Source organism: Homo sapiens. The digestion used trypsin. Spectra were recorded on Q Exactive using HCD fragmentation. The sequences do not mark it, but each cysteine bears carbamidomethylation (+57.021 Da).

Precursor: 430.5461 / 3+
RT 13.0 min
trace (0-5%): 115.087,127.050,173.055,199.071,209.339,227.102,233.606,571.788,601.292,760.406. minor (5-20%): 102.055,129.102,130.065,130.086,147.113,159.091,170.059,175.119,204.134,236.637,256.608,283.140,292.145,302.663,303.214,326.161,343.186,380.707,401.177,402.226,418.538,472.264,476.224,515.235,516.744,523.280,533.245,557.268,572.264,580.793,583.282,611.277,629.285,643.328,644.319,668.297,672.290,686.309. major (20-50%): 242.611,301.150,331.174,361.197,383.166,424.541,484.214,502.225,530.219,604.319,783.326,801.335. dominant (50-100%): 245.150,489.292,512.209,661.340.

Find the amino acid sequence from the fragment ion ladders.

Since the precursor at m/z 430.5461 has charge 3+, its neutral mass is 1288.616 Da.

Beginning at water plus a proton (19.018), read the y ions from the C-terminus:
y1 147.113: +128.095 = K
y2 303.214: +156.101 = R
y3 489.292: +186.078 = W
y4 604.319: +115.027 = D
y5 661.340: +57.021 = G
y6 760.406: +99.066 = V
The whole peptide (MH+) lies 529.22 above the last y ion, matching a gap (residues unknown)

The b ladder begins at 1.007 (a proton) and is read from the N-terminus:
b 401.177: +400.170 = a gap (residues unknown)
b 530.219: +129.042 = E
b 629.285: +99.066 = V
b 686.309: +57.024 = G
b 801.335: +115.026 = D
Last b -> MH+ - H2O (whole peptide): 470.28 = a gap (residues unknown)

So far the sequence reads <gap 400.170>EVGDWRK, with masses in place of the unread parts.

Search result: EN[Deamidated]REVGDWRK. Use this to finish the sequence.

EN[Deamidated]R weighs 400.171, for the gap of 400.170.
Total: 1288.616 Da calculated, 1288.616 Da from the precursor.

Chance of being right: 99%
Annotated peaks: [(102.055, "a1"), (129.102, "y1-H2O"), (130.086, "y1-NH3"), (147.113, "y1"), (159.091, "immonium W"), (173.055, "int. GD"), (236.637, "y3-NH3++"), (245.150, "y3++"), (256.608, "b4-H2O++"), (302.663, "y4++"), (303.214, "y2"), (331.174, "y5++"), (343.186, "int. WR"), (380.707, "y6++"), (383.166, "b3-H2O"), (401.177, "b3"), (424.541, "precursor-H2O+++"), (472.264, "y3-NH3"), (489.292, "y3"), (502.225, "a4"), (512.209, "b4-H2O"), (515.235, "int. GDWR"), (523.280, "y8++"), (530.219, "b4"), (571.788, "y9-H2O++"), (572.264, "b9++"), (580.793, "y9++"), (601.292, "a5"), (604.319, "y4"), (611.277, "b5-H2O"), (629.285, "b5"), (643.328, "y5-H2O"), (644.319, "y5-NH3"), (661.340, "y5"), (668.297, "b6-H2O"), (686.309, "b6"), (760.406, "y6"), (783.326, "b7-H2O"), (801.335, "b7")]